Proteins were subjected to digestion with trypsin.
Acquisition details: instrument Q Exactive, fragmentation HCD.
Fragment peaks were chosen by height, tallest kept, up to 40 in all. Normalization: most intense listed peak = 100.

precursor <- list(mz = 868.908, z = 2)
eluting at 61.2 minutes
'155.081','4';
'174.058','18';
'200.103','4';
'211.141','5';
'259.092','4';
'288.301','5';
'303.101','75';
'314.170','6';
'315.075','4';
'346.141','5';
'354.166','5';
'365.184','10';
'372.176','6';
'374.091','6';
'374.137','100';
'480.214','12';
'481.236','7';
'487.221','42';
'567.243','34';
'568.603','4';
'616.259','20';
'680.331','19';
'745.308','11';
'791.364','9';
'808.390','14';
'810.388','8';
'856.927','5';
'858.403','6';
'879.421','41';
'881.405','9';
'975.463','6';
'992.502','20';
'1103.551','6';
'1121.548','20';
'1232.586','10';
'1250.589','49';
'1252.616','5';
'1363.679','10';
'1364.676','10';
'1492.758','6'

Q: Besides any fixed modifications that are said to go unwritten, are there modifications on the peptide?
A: Yes, the following: acetylation on the N-terminus.

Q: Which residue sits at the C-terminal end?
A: K, that is, lysine.

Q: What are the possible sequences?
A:
- [Acetyl]-MEAIEELAQLSDSMK, 0.99

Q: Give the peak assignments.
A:
174.058,b1
200.103,internal-AQ
259.092,internal-EE
303.101,b2
314.170,internal-EAI
346.141,a3
354.166,internal-IEE-H2O
365.184,y3
372.176,internal-IEE
374.137,b3
480.214,y4
487.221,b4
567.243,y5
616.259,b5
680.331,y6
745.308,b6
791.364,y7-NH3
808.390,y7
879.421,y8
992.502,y9
1103.551,y10-H2O
1121.548,y10
1232.586,y11-H2O
1250.589,y11
1363.679,y12
1364.676,y12 isotope

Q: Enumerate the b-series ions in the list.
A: b1, b2, b3, b4, b5 and b6.

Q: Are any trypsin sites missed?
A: No missed cleavages.

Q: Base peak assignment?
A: For m/z 374.137, the assignment is b3: the first 3 residues (MEA), charge 1+.